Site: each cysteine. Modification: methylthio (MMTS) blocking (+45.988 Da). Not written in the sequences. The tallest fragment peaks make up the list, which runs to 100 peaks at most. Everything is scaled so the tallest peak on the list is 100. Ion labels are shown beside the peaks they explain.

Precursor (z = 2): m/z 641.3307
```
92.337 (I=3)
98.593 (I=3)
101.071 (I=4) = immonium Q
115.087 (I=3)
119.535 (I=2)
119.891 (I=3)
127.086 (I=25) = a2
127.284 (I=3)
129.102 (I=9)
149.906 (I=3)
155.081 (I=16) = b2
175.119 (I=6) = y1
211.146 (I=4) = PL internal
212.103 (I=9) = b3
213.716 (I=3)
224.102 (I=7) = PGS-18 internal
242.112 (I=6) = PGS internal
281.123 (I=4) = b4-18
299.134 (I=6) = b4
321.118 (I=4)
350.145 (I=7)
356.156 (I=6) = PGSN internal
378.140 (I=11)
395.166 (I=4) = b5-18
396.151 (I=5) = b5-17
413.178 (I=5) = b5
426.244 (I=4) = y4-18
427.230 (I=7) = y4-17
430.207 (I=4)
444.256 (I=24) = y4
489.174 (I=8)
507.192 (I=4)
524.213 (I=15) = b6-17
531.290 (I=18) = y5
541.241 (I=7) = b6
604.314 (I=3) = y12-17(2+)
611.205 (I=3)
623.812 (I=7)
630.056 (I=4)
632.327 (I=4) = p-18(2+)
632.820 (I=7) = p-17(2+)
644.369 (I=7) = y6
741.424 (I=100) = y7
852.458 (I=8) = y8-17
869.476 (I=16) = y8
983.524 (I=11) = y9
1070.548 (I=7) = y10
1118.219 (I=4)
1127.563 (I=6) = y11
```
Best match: GPGSNQPLSPATR
ID confidence: 99%
Mods: none; Molecular formula: C53H88N18O19; Precursor mass error: -0.4 ppm; Cleavages seen: 9 of 12; Protein's organism: Diaphorina citri; Observed mass: 1280.647 Da; Stretches of unproven order: G1-P2, P10-T12

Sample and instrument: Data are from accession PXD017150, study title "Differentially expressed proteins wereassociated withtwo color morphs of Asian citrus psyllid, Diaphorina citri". The sample was obtained from Diaphorina citri. The study compares protein profiles of blue and non-blue (gray and yellow) color morphs of the Asian citrus psyllid, which differ in flight capacity and in how efficiently they transmit the Huanglongbing-associated bacterium. It also asks how infection with that bacterium changes the abundance of immunity-related proteins in each morph. The proteins were cleaved with trypsin. Measured on Q Exactive.